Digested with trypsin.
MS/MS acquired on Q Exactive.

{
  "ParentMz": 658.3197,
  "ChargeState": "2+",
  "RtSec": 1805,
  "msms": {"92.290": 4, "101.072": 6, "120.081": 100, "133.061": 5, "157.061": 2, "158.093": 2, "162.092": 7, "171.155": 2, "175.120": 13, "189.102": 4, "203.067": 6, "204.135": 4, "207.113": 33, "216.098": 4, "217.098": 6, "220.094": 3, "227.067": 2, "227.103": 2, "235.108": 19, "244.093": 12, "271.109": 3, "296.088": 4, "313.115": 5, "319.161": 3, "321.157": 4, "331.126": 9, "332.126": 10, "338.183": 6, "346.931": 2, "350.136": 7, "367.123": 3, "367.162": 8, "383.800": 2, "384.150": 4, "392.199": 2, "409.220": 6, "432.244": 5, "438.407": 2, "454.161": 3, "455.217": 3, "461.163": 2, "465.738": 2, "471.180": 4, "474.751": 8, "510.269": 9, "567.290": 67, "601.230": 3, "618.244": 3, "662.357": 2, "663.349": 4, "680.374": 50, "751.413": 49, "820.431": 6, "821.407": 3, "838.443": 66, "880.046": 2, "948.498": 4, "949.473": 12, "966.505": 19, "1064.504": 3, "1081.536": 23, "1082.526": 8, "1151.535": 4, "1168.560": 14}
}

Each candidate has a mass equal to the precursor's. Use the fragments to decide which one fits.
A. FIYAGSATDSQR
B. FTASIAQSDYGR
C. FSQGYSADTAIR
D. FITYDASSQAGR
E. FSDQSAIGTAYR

E, peptide FSDQSAIGTAYR. The b and y ion matches total 2 for A, 3 for B, 4 for C, 2 for D and 13 for E.

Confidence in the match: confident
Assigned peaks:
y(1) 175.120
y(2) 338.183
y(3) 409.220
y(4) 510.269
y(5) 567.290
y(6) 680.374
y(7) 751.413
y(8) 838.443
y(9) 966.505
y(10) 1081.536
y(11) 1168.560
b(2) 235.108
b(3) 350.136
y(1)-17 158.093
y(2)-17 321.157
y(6)-17 663.349
y(8)-18 820.431
y(9)-18 948.498
y(9)-17 949.473
y(9)-18^2+ 474.751
y(10)-17 1064.504
y(11)-17 1151.535
b(2)-18 217.098
b(3)-18 332.126
b(4)-17 461.163
a(2) 207.113
int SD 203.067
int QS 216.098
int DQ 244.093
int SDQ-18 313.115
int SDQ 331.126
imm. Q 101.072
imm. F 120.081